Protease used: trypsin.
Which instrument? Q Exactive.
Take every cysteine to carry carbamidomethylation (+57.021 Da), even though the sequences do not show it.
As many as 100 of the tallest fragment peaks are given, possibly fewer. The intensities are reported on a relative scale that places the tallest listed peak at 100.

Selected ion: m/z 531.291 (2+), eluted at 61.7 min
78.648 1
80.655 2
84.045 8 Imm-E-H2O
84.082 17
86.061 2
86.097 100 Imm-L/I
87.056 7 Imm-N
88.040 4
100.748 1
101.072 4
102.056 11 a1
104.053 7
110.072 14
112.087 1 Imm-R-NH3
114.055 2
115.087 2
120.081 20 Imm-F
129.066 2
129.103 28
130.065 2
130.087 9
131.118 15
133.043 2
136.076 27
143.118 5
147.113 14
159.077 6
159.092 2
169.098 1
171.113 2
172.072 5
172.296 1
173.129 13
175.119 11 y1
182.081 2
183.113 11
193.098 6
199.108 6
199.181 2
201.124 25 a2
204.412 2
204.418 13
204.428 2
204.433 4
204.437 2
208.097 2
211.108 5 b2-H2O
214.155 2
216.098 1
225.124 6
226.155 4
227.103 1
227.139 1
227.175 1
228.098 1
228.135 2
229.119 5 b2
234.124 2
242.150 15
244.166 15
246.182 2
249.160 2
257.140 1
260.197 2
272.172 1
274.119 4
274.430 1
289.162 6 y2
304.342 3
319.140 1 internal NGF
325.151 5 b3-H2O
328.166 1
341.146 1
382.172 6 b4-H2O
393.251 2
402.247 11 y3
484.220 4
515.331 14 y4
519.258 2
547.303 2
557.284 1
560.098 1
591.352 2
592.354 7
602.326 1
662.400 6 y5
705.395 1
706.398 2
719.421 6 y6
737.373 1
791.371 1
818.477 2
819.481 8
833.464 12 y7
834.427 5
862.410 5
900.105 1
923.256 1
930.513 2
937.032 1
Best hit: EVNGFLLNR - firm, 99%
Modified residues: none | Calculated monoisotopic mass: 1060.5665 Da | Explained intensity: 42% | Backbone bonds with an ion: 7 of 8 | Neutral mass: 1060.567 Da